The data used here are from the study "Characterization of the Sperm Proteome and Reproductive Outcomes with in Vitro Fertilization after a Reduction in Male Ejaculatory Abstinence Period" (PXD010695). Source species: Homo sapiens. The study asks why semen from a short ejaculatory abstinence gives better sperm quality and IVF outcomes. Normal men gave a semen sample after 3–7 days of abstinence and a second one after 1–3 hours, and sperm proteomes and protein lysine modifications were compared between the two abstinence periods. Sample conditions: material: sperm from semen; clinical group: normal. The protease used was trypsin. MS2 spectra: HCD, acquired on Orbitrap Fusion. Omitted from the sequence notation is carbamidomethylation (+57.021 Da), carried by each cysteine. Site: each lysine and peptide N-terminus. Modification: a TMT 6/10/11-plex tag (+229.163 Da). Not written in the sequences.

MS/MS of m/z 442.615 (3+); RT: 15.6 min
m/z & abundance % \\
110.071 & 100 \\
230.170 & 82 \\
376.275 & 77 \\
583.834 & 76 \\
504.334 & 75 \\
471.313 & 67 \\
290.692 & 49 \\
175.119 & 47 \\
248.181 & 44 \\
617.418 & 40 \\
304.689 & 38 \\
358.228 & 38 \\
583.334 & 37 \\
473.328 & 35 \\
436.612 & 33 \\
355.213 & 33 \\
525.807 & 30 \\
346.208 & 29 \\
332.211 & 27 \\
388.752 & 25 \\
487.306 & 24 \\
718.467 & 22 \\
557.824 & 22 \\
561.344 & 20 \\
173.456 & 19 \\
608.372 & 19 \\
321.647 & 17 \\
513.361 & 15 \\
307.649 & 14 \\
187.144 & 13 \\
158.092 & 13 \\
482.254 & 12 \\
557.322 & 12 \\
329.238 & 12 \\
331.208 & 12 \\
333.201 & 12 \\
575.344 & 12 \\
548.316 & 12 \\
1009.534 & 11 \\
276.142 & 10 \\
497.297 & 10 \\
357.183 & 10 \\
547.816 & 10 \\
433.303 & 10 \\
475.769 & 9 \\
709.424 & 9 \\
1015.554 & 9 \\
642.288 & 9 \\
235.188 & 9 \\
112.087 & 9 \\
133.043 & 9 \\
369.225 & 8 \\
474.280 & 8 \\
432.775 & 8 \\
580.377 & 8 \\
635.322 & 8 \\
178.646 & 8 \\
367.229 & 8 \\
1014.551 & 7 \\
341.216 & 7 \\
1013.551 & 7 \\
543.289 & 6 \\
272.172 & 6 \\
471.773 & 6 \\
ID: QLHTLQK [very high]
Mods: only the fixed ones | Theoretical neutral mass: 1324.8233 Da | Bond coverage: 6 of 6 | Organism: Homo sapiens | Neutral mass: 1324.823 Da | Stretches of unproven order: none
Annotation:
| m/z | ion |
|---|---|
| 376.275 | y1 |
| 504.334 | y2 |
| 617.418 | y3 |
| 718.467 | y4 |
| 358.228 | b1 |
| 471.313 | b2 |
| 608.372 | b3 |
| 304.689 | b3 2+ |
| 709.424 | b4 |
| 355.213 | b4 2+ |
| 487.306 | y2-NH3 |
| 346.208 | b4-H2O 2+ |
| 580.377 | a3 |
| 436.612 | prec-H2O 3+ |
| 110.071 | Imm-H |
| 230.170 | tag ion |